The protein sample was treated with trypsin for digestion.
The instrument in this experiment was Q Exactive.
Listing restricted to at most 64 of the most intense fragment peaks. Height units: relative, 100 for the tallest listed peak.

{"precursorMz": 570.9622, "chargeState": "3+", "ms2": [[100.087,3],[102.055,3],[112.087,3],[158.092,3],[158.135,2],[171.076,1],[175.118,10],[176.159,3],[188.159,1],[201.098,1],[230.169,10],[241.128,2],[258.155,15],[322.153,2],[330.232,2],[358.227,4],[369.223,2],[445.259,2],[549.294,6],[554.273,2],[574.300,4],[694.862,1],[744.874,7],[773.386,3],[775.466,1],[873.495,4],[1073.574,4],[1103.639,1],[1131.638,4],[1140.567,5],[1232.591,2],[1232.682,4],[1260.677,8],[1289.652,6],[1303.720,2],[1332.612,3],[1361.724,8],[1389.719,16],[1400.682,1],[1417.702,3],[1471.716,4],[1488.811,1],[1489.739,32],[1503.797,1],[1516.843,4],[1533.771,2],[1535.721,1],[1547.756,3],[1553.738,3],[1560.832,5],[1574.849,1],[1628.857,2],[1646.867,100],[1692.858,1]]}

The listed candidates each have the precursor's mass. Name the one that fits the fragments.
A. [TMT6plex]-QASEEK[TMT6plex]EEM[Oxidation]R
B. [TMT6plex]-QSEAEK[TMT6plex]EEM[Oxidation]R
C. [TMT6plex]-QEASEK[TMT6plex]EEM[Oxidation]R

B fits best.

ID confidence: 0.99
Peak annotations: 1389.719 is b8, 258.155 is y2-CH4SO, 175.118 is y1, 230.169 is intact tag, 1260.677 is b7, 1361.724 is a8, 1289.652 is y9-CH4SO, 574.300 is b3, 1131.638 is b6, 1232.682 is a7, 1073.574 is y7-CH4SO, 873.495 is y5-CH4SO, 358.227 is b1, 102.055 is Imm-E, 112.087 is Imm-R-NH3, 158.092 is y1-NH3, 322.153 is y2, 330.232 is a1, 445.259 is b2, 1103.639 is a6